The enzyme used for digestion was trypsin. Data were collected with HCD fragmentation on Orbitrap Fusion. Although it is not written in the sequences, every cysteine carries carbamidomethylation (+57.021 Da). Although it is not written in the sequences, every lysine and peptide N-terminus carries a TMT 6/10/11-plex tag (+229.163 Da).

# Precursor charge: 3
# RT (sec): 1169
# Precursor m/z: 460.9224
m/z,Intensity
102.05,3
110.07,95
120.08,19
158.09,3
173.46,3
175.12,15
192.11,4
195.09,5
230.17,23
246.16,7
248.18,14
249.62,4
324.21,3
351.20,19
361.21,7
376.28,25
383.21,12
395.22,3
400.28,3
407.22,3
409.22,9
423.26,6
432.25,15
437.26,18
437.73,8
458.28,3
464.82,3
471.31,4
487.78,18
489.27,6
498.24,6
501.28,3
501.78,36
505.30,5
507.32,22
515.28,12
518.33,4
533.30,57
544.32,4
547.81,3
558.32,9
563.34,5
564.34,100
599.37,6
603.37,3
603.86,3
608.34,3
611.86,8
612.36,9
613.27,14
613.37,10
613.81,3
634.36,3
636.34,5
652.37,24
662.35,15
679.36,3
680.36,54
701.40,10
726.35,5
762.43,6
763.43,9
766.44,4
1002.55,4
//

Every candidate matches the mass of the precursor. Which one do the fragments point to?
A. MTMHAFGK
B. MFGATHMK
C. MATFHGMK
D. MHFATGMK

The answer is C, MATFHGMK. Matched b and y ions stand at 2 for A, 5 for B, 11 for C and 6 for D.

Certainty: high
Labelled peaks: 376.28 -> y(1), 507.32 -> y(2), 564.34 -> y(3), 701.40 -> y(4), 351.20 -> y(4)^2+, 361.21 -> b(1), 432.25 -> b(2), 533.30 -> b(3), 680.36 -> b(4), 409.22 -> b(5)^2+, 437.73 -> b(6)^2+, 515.28 -> b(3)-H2O, 662.35 -> b(4)-H2O, 505.30 -> a(3), 652.37 -> a(4), 195.09 -> HG internal, 110.07 -> immonium H, 120.08 -> immonium F, 230.17 -> tag ion